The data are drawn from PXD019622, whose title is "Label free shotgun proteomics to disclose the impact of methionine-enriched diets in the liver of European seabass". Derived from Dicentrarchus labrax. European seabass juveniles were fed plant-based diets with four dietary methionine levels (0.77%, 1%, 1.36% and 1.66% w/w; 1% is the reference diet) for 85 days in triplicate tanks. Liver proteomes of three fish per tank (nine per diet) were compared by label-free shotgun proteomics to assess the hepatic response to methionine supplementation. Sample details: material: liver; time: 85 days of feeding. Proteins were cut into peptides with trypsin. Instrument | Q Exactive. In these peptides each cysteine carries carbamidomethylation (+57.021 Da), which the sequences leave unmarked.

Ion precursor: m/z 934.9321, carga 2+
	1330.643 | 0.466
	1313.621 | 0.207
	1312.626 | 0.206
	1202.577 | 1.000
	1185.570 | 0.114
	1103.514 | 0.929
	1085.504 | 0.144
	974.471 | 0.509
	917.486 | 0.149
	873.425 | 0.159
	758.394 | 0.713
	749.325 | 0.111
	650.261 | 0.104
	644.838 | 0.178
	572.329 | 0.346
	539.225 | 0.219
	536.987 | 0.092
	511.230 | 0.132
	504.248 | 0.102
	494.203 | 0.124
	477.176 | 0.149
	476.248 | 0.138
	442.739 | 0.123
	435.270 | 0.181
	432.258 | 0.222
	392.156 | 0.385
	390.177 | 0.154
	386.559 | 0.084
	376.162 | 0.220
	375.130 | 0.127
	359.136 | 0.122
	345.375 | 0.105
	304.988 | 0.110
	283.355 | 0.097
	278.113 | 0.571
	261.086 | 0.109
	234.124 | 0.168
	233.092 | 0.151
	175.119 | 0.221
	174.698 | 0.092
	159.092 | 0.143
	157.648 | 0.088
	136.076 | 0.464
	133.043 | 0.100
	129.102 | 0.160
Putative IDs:
* YNNFQVETDGEHFLR, high, 99%
PTMs: none
Monoisotopic mass: 1867.8489 Da
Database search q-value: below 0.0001
From protein: SEC24 homolog D, COPII coat complex component (sec24d, A0A8C4I6M0)
Residues: 693-707
Organism: Dicentrarchus labrax
Neutral mass: 1867.850 Da
Order not fixed by the main ion series: Y1-N2, G10-E11, F13-L14
Assignments:
| m/z | ion |
|---|---|
| 1202.577 | y10 |
| 1103.514 | y9 |
| 758.394 | y6 |
| 278.113 | b2 |
| 974.471 | y8 |
| 1330.643 | y11 |
| 136.076 | imm. Y |
| 392.156 | b3 |
| 572.329 | y4 |
| 175.119 | y1 |
| 376.162 | internal NNF |
| 539.225 | b4 |
| 1313.621 | y11-NH3 |
| 1312.626 | y11-H2O |
| 435.270 | y3 |
| 873.425 | y7 |
| 390.177 | internal NFQ |
| 1085.504 | y9-H2O |
| 511.230 | a4 |
| 375.130 | b3-NH3 |
| 749.325 | b6-NH3 |
| 261.086 | b2-NH3 |
| 650.261 | b5-NH3 |
| 504.248 | internal FQVE |